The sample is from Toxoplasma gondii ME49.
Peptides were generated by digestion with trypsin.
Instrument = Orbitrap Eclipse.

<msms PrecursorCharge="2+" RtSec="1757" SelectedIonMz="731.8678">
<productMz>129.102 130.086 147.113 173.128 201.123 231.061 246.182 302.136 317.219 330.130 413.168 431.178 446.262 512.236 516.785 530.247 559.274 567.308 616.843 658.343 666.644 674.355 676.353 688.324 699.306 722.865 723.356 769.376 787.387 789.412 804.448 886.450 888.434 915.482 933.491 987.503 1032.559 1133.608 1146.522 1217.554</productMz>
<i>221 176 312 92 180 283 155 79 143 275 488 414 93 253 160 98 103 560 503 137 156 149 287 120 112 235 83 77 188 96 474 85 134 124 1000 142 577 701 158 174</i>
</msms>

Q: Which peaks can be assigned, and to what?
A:
129.10	y1-H2O
130.09	y1-NH3
147.11	y1
173.13	internal VT-CO
201.12	internal VT
231.06	b2
246.18	y2
302.14	a3
317.22	y3
330.13	b3
413.17	b4-H2O
431.18	b4
446.26	y4
512.24	b5-H2O
516.79	y9^2+
530.25	b5
567.31	y10^2+
616.84	y11^2+
658.34	y6-H2O
674.36	y12^2+
676.35	y6
722.87	p-H2O^2+
723.36	p-NH3^2+
769.38	b7-H2O
787.39	b7
804.45	y7
888.43	b8
915.48	y8-H2O
933.49	y8
1032.56	y9
1133.61	y10
1146.52	b10
1217.55	b11

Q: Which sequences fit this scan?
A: DDVTVEKTEEAVK, 99%